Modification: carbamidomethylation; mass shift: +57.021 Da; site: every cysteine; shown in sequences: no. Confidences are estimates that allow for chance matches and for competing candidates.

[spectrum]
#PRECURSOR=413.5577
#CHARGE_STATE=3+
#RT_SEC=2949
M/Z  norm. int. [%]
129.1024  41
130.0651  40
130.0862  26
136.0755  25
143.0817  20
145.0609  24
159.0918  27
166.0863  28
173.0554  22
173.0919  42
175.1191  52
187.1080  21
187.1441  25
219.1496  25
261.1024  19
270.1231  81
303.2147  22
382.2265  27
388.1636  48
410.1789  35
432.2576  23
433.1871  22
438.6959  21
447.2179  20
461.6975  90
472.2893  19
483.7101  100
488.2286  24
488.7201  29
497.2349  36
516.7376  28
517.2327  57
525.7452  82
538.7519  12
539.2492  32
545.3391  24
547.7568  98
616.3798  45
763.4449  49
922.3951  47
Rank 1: DGGFVFALEKR, high, 99%
Theoretical neutral mass: 1237.6455 Da
Precursor mass error: +4.6 ppm
Backbone bonds with an ion: 7 of 10
Protein: Betaine--homocysteine S-methyltransferase 1 (BHMT, Q93088)
Taxon: Homo sapiens
Peak identities: 175.1191 = y1, 763.4449 = y6, 616.3798 = y5, 382.2265 = y6²⁺, 145.0609 = a2, 545.3391 = y4, 432.2576 = y3, 303.2147 = y2, 173.0554 = b2

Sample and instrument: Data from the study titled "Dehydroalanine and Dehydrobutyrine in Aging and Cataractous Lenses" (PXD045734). Species: Homo sapiens. Conditions of this sample: material: lens fiber cells; extract: urea-insoluble fraction; lens region: inner nucleus. Proteins were cut into peptides with trypsin. Fragmentation: HCD; instrument: Q Exactive.